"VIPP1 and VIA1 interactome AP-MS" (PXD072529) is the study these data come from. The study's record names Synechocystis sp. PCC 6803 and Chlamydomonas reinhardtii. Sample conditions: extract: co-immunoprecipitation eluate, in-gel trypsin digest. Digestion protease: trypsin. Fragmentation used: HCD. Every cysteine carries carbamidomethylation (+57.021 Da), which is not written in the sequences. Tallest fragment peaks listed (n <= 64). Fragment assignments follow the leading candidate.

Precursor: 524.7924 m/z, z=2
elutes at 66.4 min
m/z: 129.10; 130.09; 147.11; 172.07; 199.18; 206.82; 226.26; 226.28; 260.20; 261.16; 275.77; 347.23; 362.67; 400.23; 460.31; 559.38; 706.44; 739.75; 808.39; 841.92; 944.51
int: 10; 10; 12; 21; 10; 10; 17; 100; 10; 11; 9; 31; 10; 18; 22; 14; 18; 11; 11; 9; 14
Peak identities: 147.11 (y1 +K); 260.20 (y2 +I); 347.23 (y3 +S); 460.31 (y4 +I); 559.38 (y5 +V); 706.44 (y6 +F); 172.07 (b2 +NG); 129.10 (y1-H2O); 130.09 (y1-NH3)
Hits:
1. NGGNFVISIK - 0.99
Modified residues: none
Chemical formula: C47H77N13O14
Theoretical neutral mass: 1047.5713 Da
Error: -1.0 ppm
Explained intensity: 39%
Bonds covered: 7 of 9
Neutral mass: 1047.570 Da
Residues the ladder does not order: N1-G2, G3-N4